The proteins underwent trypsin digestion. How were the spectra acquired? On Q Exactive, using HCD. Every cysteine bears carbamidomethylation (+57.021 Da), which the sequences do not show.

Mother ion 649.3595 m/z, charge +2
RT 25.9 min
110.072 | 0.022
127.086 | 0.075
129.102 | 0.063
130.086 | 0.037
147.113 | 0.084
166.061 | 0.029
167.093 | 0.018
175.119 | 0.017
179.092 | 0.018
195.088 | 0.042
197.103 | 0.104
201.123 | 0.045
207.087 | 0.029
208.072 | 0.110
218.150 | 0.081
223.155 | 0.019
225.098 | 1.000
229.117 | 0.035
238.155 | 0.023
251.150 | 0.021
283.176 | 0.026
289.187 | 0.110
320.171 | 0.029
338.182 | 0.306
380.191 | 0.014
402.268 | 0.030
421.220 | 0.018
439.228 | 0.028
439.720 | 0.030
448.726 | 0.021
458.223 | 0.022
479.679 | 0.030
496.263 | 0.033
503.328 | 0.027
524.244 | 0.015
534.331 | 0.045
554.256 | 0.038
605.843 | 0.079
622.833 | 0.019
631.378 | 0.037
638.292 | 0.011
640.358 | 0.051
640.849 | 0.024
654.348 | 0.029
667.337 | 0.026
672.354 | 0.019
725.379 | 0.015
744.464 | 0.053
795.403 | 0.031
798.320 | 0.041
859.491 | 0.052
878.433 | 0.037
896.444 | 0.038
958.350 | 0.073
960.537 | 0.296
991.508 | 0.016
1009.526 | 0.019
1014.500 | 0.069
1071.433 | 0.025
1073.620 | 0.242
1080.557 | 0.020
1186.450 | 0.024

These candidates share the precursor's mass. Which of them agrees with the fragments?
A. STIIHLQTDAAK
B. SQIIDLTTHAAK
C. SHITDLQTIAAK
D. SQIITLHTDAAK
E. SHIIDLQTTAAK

C = SHITDLQTIAAK.

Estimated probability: 0.99
Marked peaks:
- 110.072: immonium H
- 129.102: y1-H2O
- 130.086: y1-NH3
- 147.113: y1
- 197.103: a2
- 201.123: y2-NH3
- 207.087: b2-H2O
- 218.150: y2
- 223.155: internal-HI-CO
- 225.098: b2
- 251.150: internal-HI
- 289.187: y3
- 320.171: b3-H2O
- 338.182: b3
- 402.268: y4
- 421.220: b4-H2O
- 439.228: b4
- 439.720: b8-H2O²⁺
- 448.726: b8²⁺
- 458.223: internal-TDLQ
- 496.263: b9-H2O²⁺
- 554.256: b5
- 605.843: y11²⁺
- 631.378: y6
- 640.358: p-H2O²⁺
- 640.849: p-NH3²⁺
- 667.337: b6
- 744.464: y7
- 795.403: b7
- 859.491: y8
- 878.433: b8-H2O
- 896.444: b8
- 960.537: y9
- 991.508: b9-H2O
- 1009.526: b9
- 1073.620: y10
- 1080.557: b10
Apparently also in the isolation window: IDICCNGYER, charge 2, m/z 650.28; its peaks: y1 175.119, b2 229.117, y4 524.244, y5 638.292, y6 798.320, y7 958.350, y8 1071.433